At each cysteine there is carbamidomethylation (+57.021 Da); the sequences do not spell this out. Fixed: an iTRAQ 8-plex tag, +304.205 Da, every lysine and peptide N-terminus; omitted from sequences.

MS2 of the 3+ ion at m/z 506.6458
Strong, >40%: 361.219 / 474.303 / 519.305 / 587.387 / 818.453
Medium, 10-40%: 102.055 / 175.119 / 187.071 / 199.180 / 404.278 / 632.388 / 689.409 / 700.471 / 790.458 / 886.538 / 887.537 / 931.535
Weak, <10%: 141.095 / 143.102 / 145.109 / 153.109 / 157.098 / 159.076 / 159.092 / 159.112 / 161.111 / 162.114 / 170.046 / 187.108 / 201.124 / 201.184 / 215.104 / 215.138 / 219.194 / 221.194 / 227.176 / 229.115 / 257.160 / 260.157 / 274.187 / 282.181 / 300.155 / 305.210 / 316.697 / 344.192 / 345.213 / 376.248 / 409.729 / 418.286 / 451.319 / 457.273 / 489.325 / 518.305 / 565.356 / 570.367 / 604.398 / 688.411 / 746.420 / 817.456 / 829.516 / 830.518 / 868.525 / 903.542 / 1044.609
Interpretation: VDIGQ[Deamidated]ILISVR
Confidence: very high
Elemental formula: C61[13C]7H120N17[15N]O20 | Mass error: +1.6 ppm | Share of listed intensity explained: 83% | Source protein: 60S ribosomal protein L10 (PTTT1_LOCUS41520, A0A8J9TUZ2) | Protein's organism: Phaeodactylum tricornutum | Residues whose order the peaks leave open: none
Ions assigned:
m/z 159.08: int(GQ[Deamidated]-CO)
m/z 159.11: int(SV-CO)
m/z 175.12: y1
m/z 187.07: int(GQ[Deamidated])
m/z 187.11: int(SV)
m/z 199.18: int(IL-CO)
m/z 201.12: int(IS)
m/z 227.18: int(IL)
m/z 257.16: y2-NH3
m/z 274.19: y2
m/z 300.16: int(IGQ[Deamidated])
m/z 305.21: intact tag
m/z 344.19: y3-NH3
m/z 361.22: y3
m/z 404.28: b1
m/z 457.27: y4-NH3
m/z 474.30: y4
m/z 519.31: b2
m/z 570.37: y5-NH3
m/z 587.39: y5
m/z 604.40: a3
m/z 632.39: b3
m/z 689.41: b4
m/z 700.47: y6
m/z 790.46: a5
m/z 818.45: b5
m/z 829.52: y7
m/z 868.53: y8-H2O
m/z 886.54: y8
m/z 887.54: y8 isotope
m/z 903.54: a6
m/z 931.54: b6
m/z 1044.61: b7

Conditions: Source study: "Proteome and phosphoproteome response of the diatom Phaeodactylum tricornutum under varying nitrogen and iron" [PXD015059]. The sample was taken from Phaeodactylum tricornutum. Sample conditions: material: cells. The proteins underwent trypsin digestion. Spectra were acquired on LTQ Orbitrap Velos.